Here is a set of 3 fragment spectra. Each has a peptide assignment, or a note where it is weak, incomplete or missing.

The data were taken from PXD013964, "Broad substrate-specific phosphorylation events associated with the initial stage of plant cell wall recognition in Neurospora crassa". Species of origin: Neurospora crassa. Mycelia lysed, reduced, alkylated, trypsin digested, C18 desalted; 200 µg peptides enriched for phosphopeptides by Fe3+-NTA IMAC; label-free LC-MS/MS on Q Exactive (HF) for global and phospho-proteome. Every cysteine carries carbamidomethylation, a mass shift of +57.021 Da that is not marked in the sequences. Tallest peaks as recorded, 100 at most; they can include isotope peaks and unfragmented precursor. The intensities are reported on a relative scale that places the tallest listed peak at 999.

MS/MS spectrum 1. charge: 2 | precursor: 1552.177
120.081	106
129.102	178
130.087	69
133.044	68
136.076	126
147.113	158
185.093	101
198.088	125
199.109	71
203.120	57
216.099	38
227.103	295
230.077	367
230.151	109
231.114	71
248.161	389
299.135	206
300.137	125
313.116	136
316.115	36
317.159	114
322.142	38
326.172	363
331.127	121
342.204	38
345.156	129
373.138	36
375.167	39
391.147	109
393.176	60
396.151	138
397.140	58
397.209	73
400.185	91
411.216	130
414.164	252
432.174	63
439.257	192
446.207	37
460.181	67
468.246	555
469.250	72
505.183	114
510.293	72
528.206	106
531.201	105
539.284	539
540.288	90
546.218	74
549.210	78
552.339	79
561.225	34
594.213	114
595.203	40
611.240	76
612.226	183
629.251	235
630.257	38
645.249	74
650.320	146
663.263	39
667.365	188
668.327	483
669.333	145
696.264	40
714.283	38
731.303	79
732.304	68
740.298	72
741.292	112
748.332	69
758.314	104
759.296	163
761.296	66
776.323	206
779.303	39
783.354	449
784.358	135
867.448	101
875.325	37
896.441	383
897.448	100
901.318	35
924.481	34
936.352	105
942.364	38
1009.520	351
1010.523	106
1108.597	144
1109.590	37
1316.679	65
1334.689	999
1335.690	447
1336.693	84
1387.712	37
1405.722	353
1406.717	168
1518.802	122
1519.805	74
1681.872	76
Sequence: NDTTNT[Phospho]FCGTTEYLAPEVLLDEAGYTK (confidence 0.60); or NDTTNTFCGTT[Phospho]EYLAPEVLLDEAGYTK (confidence 0.25); or NDTTNTFCGT[Phospho]TEYLAPEVLLDEAGYTK (confidence 0.10)
The peaks do not settle the modification site.
Peak annotations (top candidate):
imm(F): 120.081
y1-H2O: 129.102
y1-NH3: 130.087
imm(C(cam)): 133.044
imm(Y): 136.076
y1: 147.113
int TN-H2O: 198.088
int PE-CO: 199.109
int TN: 216.099
int PE: 227.103
b2: 230.077
y2-H2O: 230.151
y2: 248.161
b3-H2O: 313.116
int DEA: 316.115
int GYT: 322.142
int PEV: 326.172
b3: 331.127
int EVL: 342.204
int DEAG: 373.138
int AGYT: 393.176
int APEV: 397.209
b4-H2O: 414.164
b4: 432.174
int PEVL: 439.257
y4: 468.246
y4 13C: 469.250
b5-H2O: 528.206
y5: 539.284
y5 13C: 540.288
b5: 546.218
int PEVLL: 552.339
b6-H3PO4: 629.251
b6-H3PO4 13C: 630.257
y6-H2O: 650.320
int PEVLLD: 667.365
y6: 668.327
y6 13C: 669.333
b7-H3PO4: 776.323
y7: 783.354
y7 13C: 784.358
y8: 896.441
y8 13C: 897.448
b8-H3PO4: 936.352
y9: 1009.520
y9 13C: 1010.523
y10: 1108.597
y10 13C: 1109.590
y12-H2O: 1316.679
y12: 1334.689
y12 13C: 1335.690
y12 13C2: 1336.693
y13-H2O: 1387.712
y13: 1405.722
y13 13C: 1406.717
y14: 1518.802
y14 13C: 1519.805
y15: 1681.872

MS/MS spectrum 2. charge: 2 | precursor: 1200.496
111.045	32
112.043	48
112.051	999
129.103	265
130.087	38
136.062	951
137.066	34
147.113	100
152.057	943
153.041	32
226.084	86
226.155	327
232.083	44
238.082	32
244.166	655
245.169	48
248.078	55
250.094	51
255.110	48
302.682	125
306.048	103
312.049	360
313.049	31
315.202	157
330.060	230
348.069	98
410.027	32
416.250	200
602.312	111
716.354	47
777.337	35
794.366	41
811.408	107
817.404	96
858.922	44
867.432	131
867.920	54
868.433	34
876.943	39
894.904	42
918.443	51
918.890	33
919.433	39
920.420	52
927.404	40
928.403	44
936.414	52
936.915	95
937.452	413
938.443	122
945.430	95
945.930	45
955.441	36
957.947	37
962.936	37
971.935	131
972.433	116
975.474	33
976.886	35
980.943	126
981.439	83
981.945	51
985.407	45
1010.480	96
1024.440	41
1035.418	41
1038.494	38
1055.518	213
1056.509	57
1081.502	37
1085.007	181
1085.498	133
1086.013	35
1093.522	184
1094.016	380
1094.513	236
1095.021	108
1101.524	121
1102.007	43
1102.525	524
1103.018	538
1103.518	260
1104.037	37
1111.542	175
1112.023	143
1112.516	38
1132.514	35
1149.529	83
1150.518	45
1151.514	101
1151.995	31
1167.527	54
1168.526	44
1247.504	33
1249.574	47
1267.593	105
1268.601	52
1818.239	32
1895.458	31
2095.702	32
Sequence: NAS[Phospho]TDALRGS[Phospho]PDHTTNGETAPK (confidence 0.95)
Peak annotations:
y1-H2O: 129.103
y1-NH3: 130.087
y1: 147.113
y2-H2O: 226.155
y2: 244.166
y2 13C: 245.169
b3-H3PO4: 255.110
y3: 315.202
y4: 416.250
y6: 602.312
y7: 716.354
b8-H3PO4: 811.408
y8: 817.404
y17-H3PO4++: 867.432
y17-H3PO4++ 13C: 867.920
y17-H3PO4++ 13C2: 868.433
y9: 918.443
y9 13C: 919.433
y19-H3PO4++: 975.474
y19++: 1024.440
b10-H3PO4: 1035.418
y10-NH3: 1038.494
y10: 1055.518
y10 13C: 1056.509
precursor-H3PO4++: 1151.514
b12-H3PO4: 1247.504
y12-H2O: 1249.574
y12: 1267.593
y12 13C: 1268.601

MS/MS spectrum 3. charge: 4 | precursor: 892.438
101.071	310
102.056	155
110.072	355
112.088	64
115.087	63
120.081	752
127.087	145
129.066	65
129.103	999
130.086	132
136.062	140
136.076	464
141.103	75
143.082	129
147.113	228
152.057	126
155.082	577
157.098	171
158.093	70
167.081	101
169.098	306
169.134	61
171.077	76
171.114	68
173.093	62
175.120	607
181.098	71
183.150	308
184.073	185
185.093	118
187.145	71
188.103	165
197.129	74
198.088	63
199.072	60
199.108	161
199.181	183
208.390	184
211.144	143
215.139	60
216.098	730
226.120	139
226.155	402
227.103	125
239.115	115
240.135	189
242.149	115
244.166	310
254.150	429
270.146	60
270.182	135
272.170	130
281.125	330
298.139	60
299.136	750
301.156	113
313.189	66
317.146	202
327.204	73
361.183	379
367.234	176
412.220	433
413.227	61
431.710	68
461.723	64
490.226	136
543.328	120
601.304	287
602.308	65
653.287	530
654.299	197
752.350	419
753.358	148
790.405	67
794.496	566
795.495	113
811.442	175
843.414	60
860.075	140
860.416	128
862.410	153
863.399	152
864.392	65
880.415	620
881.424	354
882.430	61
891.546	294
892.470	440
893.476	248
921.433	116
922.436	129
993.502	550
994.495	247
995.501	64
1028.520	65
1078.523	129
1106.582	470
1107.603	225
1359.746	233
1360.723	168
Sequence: no confident match